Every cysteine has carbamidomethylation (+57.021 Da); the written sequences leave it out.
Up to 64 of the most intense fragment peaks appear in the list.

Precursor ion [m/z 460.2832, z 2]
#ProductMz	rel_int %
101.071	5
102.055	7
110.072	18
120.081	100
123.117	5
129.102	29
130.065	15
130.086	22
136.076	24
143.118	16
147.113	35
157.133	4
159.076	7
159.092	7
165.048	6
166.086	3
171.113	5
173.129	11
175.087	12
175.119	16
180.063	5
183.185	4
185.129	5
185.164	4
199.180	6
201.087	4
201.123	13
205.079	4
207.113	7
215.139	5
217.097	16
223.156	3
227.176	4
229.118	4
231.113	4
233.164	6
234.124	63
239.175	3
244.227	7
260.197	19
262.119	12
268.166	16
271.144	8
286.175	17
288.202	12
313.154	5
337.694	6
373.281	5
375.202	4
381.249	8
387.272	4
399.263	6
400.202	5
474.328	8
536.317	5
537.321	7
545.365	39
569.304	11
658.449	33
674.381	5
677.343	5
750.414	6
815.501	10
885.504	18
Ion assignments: 147.113: y1 +K, 260.197: y2 +I, 373.281: y3 +L, 474.328: y4 +T, 545.365: y5 +A, 658.449: y6 +L, 262.119: b2 +NF, 375.202: b3 +L, 129.102: y1-H2O, 130.086: y1-NH3, 234.124: a2, 157.133: int(LA-CO), 185.129: int(LA), 199.180: int(LI-CO), 215.139: int(TL), 227.176: int(LI), 268.166: int(LAT-H2O), 286.175: int(LAT), 399.263: int(LATL), 120.081: imm. F
Top hit: NFLATLIK (99%)
Intensity explained: 55% | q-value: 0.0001

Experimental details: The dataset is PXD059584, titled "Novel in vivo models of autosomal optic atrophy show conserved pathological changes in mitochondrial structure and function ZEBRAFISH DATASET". The sample is from Danio rerio. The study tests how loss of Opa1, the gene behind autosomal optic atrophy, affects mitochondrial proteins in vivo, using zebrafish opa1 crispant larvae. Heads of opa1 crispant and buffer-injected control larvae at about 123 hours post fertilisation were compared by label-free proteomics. Digested with trypsin. Measured on Q Exactive. The peak lists were processed by MaxQuant, which moves fragments of known charge to their 1+ m/z.